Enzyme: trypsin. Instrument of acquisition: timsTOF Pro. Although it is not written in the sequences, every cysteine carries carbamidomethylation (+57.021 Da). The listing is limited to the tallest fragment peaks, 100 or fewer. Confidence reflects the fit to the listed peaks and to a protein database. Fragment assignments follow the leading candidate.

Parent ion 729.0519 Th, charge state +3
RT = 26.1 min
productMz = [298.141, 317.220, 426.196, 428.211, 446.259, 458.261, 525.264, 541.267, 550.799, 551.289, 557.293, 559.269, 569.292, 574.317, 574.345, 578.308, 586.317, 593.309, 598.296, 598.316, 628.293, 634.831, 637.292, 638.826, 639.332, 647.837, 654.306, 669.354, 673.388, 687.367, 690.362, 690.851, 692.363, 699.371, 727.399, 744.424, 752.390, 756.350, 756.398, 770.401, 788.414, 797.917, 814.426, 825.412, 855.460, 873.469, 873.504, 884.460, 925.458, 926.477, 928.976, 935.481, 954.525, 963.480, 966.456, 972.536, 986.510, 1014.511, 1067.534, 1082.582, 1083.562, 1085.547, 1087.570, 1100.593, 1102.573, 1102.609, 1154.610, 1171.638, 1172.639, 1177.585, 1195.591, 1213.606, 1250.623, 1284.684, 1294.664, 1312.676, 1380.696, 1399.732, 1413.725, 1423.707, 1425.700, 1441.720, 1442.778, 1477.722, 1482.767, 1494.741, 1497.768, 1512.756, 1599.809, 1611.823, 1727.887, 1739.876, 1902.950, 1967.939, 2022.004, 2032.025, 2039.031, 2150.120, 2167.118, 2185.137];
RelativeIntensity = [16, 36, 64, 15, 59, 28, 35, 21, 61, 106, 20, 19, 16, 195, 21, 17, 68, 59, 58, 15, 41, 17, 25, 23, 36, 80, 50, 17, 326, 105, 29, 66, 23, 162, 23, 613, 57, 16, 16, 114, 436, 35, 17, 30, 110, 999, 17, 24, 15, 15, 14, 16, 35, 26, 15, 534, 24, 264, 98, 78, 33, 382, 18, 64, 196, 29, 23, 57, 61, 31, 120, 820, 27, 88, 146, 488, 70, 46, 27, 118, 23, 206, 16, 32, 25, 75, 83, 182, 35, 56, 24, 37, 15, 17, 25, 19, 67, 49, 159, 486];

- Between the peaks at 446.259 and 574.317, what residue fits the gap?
  Difference 128.058, in line with glutamine (Q) (residue mass 128.059).

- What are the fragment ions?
  y(3) at 317.22, y(4) at 446.26, y(5) at 574.32, y(6) at 673.39, y(7) at 744.42, y(8) at 873.47, y(9) at 972.54, y(10) at 1100.59, y(10)^2+ at 550.80, y(11) at 1171.64, y(13)^2+ at 699.37, y(15) at 1599.81, y(16) at 1727.89, y(17)^2+ at 928.98, b(4) at 458.26, b(5) at 586.32, b(6) at 687.37, b(7) at 788.41, b(9) at 1014.51, b(10) at 1085.55, b(11) at 1213.61, b(12) at 1312.68, b(13) at 1441.72, b(14) at 1512.76, b(15) at 1611.82, b(16) at 1739.88, b(18)^2+ at 963.48, b(19) at 2039.03, y(5)-NH3 at 557.29, y(7)-NH3 at 727.40, y(8)-H2O at 855.46, y(9)-H2O at 954.53, y(10)-H2O at 1082.58, y(10)-NH3 at 1083.56, y(11)-NH3 at 1154.61, y(13)-NH3 at 1380.70, y(13)-H2O^2+ at 690.36, y(13)-NH3^2+ at 690.85, b(5)-NH3 at 569.29, b(6)-H2O at 669.35, b(7)-H2O at 770.40, b(10)-H2O at 1067.53, b(11)-H2O at 1195.59, b(11)-H2O^2+ at 598.30, b(12)-H2O at 1294.66, b(12)-H2O^2+ at 647.84, b(13)-H2O at 1423.71, b(14)-H2O at 1494.74, b(19)-NH3 at 2022.00, a(9) at 986.51, a(12) at 1284.68, a(13) at 1413.73, parent at 2185.14, internal PEA at 298.14, internal PEAQ at 426.20, internal QTTP at 428.21, internal PEAQV at 525.26, internal PEAQVE at 654.31, y(11) isotope at 1172.64

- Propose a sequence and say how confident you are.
  TKVEQTTPEAQVEAVQEGIK [99%]

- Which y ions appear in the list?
  y3, y4, y5, y6, y7, y8, y9, y10, y11, y13, y15, y16 and y17.